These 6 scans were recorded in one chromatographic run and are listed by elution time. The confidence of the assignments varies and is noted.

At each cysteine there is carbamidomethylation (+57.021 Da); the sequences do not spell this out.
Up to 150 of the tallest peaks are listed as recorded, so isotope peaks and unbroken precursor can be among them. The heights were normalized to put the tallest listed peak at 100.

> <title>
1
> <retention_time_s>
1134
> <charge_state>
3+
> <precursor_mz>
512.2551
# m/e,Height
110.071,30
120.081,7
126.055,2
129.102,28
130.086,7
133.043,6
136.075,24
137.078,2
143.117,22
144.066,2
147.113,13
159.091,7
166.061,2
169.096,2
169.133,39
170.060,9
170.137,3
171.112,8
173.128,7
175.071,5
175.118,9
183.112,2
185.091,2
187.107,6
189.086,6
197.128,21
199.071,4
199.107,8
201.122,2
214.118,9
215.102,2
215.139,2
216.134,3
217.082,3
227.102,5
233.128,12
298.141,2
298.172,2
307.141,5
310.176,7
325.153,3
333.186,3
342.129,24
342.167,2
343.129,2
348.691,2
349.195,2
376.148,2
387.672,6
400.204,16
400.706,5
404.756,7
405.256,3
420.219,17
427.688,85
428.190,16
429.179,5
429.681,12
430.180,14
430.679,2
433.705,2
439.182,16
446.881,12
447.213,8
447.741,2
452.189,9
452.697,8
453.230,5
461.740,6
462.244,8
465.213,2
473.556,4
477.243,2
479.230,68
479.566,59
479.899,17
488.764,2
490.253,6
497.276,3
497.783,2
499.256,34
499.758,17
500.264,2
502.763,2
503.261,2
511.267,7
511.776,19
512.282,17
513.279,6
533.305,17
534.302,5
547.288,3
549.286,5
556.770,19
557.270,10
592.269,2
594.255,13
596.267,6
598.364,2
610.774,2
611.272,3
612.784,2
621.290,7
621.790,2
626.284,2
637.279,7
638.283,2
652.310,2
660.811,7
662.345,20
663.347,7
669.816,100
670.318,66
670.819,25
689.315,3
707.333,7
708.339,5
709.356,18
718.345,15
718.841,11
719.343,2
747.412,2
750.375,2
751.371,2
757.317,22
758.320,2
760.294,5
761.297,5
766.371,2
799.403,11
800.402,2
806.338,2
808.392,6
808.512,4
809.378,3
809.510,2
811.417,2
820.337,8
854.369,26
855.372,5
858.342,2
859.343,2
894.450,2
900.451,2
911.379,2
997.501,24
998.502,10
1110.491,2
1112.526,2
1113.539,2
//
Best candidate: VPPEDPTHEISGTR
Match probability: 99%
Fragment matches:
669.816,y12++
479.230,y13+++
670.318,y12++ M+1
479.566,y13+++ M+1
169.133,a2
499.256,y9++
110.071,imm H
670.819,y12++ M+2
342.129,internal PED
997.501,y9
197.128,b2
662.345,y6
556.770,y10++
533.305,y5
499.758,y9++ M+1
420.219,y4
479.899,y13+++ M+2
439.182,internal PPED
400.204,y7++
718.345,y13++
446.881,y12+++
718.841,y13++ M+1
799.403,y7
998.502,y9 M+1
557.270,y10++ M+1
175.118,y1
447.213,y12+++ M+1
660.811,y12-H2O++
637.279,internal PPEDPT
621.290,y11++
663.347,y6 M+1
490.253,y9-H2O++
400.706,y7++ M+1
333.186,y3
170.137,a2 M+1
1113.539,y10 M+1
1112.526,y10
800.402,y7 M+1
621.790,y11++ M+1
638.283,internal PPEDPT M+1
900.451,y8
343.129,internal PED M+1
500.264,y9++ M+2
719.343,y13++ M+2
612.784,y11-NH3++

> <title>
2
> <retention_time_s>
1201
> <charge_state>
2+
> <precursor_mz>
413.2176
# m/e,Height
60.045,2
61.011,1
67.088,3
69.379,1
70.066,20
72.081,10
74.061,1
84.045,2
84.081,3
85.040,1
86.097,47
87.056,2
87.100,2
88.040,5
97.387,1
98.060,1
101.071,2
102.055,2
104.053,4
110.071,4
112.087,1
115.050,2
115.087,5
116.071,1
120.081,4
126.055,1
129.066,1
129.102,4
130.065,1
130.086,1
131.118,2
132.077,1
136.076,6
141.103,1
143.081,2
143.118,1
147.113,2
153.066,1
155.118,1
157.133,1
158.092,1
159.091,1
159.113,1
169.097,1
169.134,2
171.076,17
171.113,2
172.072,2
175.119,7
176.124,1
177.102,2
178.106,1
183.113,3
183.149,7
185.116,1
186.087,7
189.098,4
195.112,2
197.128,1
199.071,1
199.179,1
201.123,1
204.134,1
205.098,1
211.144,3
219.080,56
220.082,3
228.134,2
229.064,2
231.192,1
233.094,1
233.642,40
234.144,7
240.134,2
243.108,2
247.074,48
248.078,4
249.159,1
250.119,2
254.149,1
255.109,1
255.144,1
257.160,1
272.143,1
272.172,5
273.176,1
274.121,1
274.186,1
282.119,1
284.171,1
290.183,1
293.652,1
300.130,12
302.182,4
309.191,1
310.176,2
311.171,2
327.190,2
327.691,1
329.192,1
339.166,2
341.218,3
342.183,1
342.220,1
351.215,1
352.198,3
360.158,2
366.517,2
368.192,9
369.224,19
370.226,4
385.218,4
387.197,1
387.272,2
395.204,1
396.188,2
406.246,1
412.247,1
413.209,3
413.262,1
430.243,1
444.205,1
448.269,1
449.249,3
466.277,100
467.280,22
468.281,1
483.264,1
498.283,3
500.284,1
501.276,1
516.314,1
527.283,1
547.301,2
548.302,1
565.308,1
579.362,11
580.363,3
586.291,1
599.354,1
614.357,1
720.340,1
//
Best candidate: DMLPPPR
Match probability: 99%
Fragment matches:
466.277,y4
219.080,a2
247.074,b2
86.097,imm L/I
233.642,y4++
467.280,y4 M+1
70.066,imm P
369.224,y3
579.362,y5
234.144,y4++ M+1
175.119,y1
183.149,internal LP-CO
272.172,y2
88.040,a1
104.053,imm M
248.078,b2 M+1
370.226,y3 M+1
220.082,a2 M+1
211.144,internal LP
449.249,y4-NH3
352.198,y3-NH3
580.363,y5 M+1
229.064,b2-H2O
195.112,internal PP
360.158,b3
87.100,imm L/I M+1
255.144,y2-NH3
290.183,y5++
351.215,y3-H2O
448.269,y4-H2O
468.281,y4 M+2
342.183,internal MLP
273.176,y2 M+1
158.092,y1-NH3
176.124,y1 M+1
112.087,imm R-NH3

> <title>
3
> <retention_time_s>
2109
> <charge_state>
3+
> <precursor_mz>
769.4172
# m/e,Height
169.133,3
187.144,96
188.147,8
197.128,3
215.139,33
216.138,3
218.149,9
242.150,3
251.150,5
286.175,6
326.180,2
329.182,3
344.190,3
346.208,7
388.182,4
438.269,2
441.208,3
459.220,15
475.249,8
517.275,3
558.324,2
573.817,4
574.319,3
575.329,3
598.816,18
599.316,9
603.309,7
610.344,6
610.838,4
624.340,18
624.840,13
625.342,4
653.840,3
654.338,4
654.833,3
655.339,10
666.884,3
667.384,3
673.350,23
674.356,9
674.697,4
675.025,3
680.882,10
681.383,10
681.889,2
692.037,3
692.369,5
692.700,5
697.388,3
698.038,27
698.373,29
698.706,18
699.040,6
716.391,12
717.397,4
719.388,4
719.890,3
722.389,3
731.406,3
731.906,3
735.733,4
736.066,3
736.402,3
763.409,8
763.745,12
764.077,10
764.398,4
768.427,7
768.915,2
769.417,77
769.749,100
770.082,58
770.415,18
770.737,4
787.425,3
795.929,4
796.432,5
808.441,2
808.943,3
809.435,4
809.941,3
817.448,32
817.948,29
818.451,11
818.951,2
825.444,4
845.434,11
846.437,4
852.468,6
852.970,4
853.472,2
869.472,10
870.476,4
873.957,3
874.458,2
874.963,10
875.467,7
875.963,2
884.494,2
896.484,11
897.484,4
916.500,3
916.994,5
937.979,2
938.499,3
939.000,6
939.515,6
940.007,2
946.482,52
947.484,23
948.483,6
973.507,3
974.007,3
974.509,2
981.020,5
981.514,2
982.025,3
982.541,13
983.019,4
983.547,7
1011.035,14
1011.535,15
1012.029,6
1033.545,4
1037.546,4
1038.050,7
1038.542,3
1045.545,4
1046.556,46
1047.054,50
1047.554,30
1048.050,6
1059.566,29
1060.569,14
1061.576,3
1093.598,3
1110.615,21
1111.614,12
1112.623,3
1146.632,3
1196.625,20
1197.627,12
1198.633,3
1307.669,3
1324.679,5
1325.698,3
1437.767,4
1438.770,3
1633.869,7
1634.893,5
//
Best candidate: TIAGSKDPVLQHLTELQEQAK
Match probability: 99%
Fragment matches:
769.749,prec+++ M+1
187.144,a2
769.417,prec+++
770.082,prec+++ M+2
946.482,y8
1047.054,y19++ M+1
1046.556,y19++
215.139,b2
817.448,y14++
1047.554,y19++ M+2
817.948,y14++ M+1
698.373,y19+++ M+1
1059.566,y9
698.038,y19+++
673.350,b7
947.484,y8 M+1
1110.615,b11
1196.625,y10
598.816,y10++
770.415,prec+++ M+3
624.340,b12++
698.706,y19+++ M+2
1011.535,y18++ M+1
1011.035,y18++
1060.569,y9 M+1
624.840,b12++ M+1
1197.627,y10 M+1
716.391,y6
763.745,prec-NH3+++
1111.614,b11 M+1
845.434,y7
818.451,y14++ M+2
869.472,b9
681.383,b13++ M+1
655.339,b7-H2O
764.077,prec-NH3+++ M+1
680.882,b13++
874.963,y15++
674.356,y18+++
218.149,y2
599.316,y10++ M+1
475.249,y4
188.147,a2 M+1
763.409,prec-H2O+++
1038.050,y19-NH3++
603.309,y5
875.467,y15++ M+1
346.208,y3
939.000,y16++
286.175,b3
1048.050,y19++ M+3
948.483,y8 M+2
852.468,b16++
699.040,y19+++ M+3
1012.029,y18++ M+2
1324.679,y11
916.994,b17++ M+1
796.432,b15++ M+1
981.020,b18++
251.150,internal HL
846.437,y7 M+1
717.397,y6 M+1
852.970,b16++ M+1
870.476,b9 M+1
1437.767,y12
735.733,y20+++
719.388,y12++
795.929,b15++
388.182,internal GSKD
625.342,b12++ M+2
1037.546,y19-H2O++
654.338,y11-NH3++
242.150,internal LQ
1112.623,b11 M+2
736.402,y20+++ M+2
1061.576,y9 M+2
344.190,internal AGSK
731.906,b14++ M+1
653.840,y11-H2O++
329.182,y3-NH3
197.128,b2-H2O
736.066,y20+++ M+1
808.943,y14-H2O++ M+1
731.406,b14++
1438.770,y12 M+1
719.890,y12++ M+1
575.329,internal PVLQH
1198.633,y10 M+2
916.500,b17++
808.441,y14-H2O++
853.472,b16++ M+2
681.889,b13++ M+2
981.514,b18++ M+1
558.324,b6
818.951,y14++ M+3
875.963,y15++ M+2
438.269,internal PVLQ

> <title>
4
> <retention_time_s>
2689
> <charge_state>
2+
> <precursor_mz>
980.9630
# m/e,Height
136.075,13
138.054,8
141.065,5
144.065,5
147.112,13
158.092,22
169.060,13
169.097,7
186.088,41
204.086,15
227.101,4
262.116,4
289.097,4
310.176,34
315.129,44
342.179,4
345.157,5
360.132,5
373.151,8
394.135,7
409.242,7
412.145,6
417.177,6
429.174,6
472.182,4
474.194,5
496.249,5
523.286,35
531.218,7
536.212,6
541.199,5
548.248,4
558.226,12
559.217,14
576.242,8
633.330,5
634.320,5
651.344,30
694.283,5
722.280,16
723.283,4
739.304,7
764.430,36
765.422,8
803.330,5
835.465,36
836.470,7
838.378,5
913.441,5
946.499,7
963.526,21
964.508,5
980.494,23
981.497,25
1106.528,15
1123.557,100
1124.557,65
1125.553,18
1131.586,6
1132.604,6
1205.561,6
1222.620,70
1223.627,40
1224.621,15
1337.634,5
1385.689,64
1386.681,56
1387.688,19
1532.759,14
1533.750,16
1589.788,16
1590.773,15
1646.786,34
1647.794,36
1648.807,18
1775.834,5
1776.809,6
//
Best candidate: NAEGGFYVCQALQNVYK
Match probability: 99%
Fragment matches:
1123.557,y9
1222.620,y10
1124.557,y9 M+1
1385.689,y11
1386.681,y11 M+1
315.129,b3
186.088,b2
1223.627,y10 M+1
1647.794,y14 M+1
764.430,y6
835.465,y7
523.286,y4
310.176,y2
1646.786,y14
651.344,y5
158.092,a2
963.526,y8
1387.688,y11 M+2
1648.807,y14 M+2
1125.553,y9 M+2
1589.788,y13
1533.750,y12 M+1
722.280,b7-NH3
1106.528,y9-NH3
1224.621,y10 M+2
559.217,b6-NH3
1532.759,y12
136.075,imm Y
147.112,y1
169.060,b2-NH3
558.226,b6-H2O
576.242,b6
739.304,b7
409.242,y3
946.499,y8-NH3
836.470,y7 M+1
429.174,b5
412.145,b5-NH3
1775.834,y15
634.320,y5-NH3
360.132,internal CQA
838.378,b8
723.283,b7-NH3 M+1
262.116,internal GGF
548.248,a6
342.179,internal QNV
289.097,internal CQ

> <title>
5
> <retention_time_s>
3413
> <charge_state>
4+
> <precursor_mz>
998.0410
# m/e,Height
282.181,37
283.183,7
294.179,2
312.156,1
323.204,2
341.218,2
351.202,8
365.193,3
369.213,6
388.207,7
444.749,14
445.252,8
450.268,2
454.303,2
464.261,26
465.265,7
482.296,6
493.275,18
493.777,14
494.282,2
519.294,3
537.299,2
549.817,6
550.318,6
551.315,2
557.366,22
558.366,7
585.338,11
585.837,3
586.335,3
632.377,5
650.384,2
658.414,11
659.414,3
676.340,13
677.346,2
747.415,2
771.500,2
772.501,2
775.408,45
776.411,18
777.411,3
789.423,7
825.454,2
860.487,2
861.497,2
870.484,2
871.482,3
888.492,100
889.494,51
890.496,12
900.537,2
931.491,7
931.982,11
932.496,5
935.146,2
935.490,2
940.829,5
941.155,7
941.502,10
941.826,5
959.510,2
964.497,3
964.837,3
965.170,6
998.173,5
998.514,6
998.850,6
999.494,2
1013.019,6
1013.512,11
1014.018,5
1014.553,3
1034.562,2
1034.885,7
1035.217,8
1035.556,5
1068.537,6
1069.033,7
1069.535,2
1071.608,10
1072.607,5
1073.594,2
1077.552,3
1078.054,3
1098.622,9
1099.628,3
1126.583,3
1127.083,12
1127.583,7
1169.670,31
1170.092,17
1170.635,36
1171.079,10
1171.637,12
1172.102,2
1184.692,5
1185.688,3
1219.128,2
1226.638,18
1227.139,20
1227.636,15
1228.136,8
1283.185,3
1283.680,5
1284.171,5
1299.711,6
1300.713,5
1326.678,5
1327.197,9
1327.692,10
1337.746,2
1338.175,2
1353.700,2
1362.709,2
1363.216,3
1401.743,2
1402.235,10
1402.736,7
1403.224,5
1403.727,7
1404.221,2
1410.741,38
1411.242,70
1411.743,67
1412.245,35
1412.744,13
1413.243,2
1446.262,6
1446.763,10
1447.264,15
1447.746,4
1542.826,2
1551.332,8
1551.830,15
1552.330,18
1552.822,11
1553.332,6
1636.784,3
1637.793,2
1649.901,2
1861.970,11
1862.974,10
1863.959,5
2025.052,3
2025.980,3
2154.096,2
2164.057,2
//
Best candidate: HQVVPDVLPIAPASILSVQYPDHNVDLGNELTPTIVK
Match probability: 99%
Fragment matches:
888.492,b8
1411.242,y26++ M+1
1411.743,y26++ M+2
889.494,b8 M+1
775.408,b7
1410.741,y26++
282.181,internal PIA
1170.635,b22++
1412.245,y26++ M+3
1169.670,b11
464.261,b4
557.366,y5
1227.139,y22++ M+1
776.411,b7 M+1
493.275,b9++
1552.330,y29++ M+2
1226.638,y22++
1170.092,y21++
1551.830,y29++ M+1
1227.636,y22++ M+2
1447.264,y27++ M+2
444.749,b8++
493.777,b9++ M+1
676.340,b6
890.496,b8 M+2
1552.822,y29++ M+3
1861.970,y17
585.338,b11++
658.414,y6
1013.512,y18++ M+1
1446.763,y27++ M+1
1862.974,y17 M+1
1402.235,y26-NH3++
1071.608,y10
1098.622,b10
1551.332,y29++
445.252,b8++ M+1
1228.136,y22++ M+3
1069.033,y19-NH3++ M+1
931.491,y17++
465.265,b4 M+1
388.207,b7++
283.183,internal PIA M+1
1402.736,y26-NH3++ M+1
558.366,y5 M+1
941.155,y26+++ M+1
1299.711,y12
1446.262,y27++
482.296,internal PASIL
1013.019,y18++
549.817,b10++
550.318,b10++ M+1
369.213,internal PASI
965.170,y27+++ M+2
1068.537,y19-NH3++
1072.607,y10 M+1
1014.018,y18++ M+2
940.829,y26+++
1283.680,y23++ M+1
1284.171,y23++ M+2
1184.692,y11
1300.713,y12 M+1
1326.678,y24++
1099.628,b10 M+1
365.193,b3
659.414,y6 M+1
585.837,b11++ M+1
1283.185,y23++
1126.583,y20++
871.482,b8-NH3
964.497,y27+++
777.411,b7 M+2
964.837,y27+++ M+1
1185.688,y11 M+1
2025.052,y18
586.335,b11++ M+2
1034.562,y29+++
677.346,b6 M+1
825.454,y15++
1542.826,y29-NH3++
900.537,y8
1069.535,y19-NH3++ M+2
870.484,b8-H2O
771.500,y7
494.282,b9++ M+2
1337.746,b13
1401.743,y26-H2O++
1353.700,y25-NH3++
747.415,a7
1649.901,y15
860.487,b17-H2O++
450.268,internal PIAPA
772.501,y7 M+1
312.156,internal VPD

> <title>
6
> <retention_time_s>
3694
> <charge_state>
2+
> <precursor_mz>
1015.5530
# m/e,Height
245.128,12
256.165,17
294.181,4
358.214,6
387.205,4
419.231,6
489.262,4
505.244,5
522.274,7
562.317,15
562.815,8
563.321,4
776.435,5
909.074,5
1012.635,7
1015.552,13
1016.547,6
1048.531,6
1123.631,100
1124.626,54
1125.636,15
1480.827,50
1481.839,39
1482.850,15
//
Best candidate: GVVYMPFIPPSMNPVILR
Match probability: 60%
Fragment matches:
1123.631,y10
1124.626,y10 M+1
1480.827,y13
1481.839,y13 M+1
256.165,b3
562.317,y10++
1482.850,y13 M+2
1125.636,y10 M+2
1015.552,prec++
245.128,internal PF
562.815,y10++ M+1
419.231,b4
358.214,internal PFI
563.321,y10++ M+2

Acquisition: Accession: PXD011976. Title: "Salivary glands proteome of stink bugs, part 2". The sample under study is from Nezara viridula. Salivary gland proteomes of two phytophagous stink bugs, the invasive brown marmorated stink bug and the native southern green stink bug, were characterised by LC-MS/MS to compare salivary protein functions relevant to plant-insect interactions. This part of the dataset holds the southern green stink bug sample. Salivary glands from four mature females dissected, crushed and sonicated in extraction buffer; reduced, alkylated, cleaned up with a 2D Clean-Up Kit, digested in solution with trypsin; LC-MS/MS on Q Exactive Plus, positive ion mode. Sample details: material: salivary glands; sex and stage: mature female; extract: soluble protein extract, trypsin digest. The peptides result from digestion with trypsin. The instrument was Q Exactive Plus.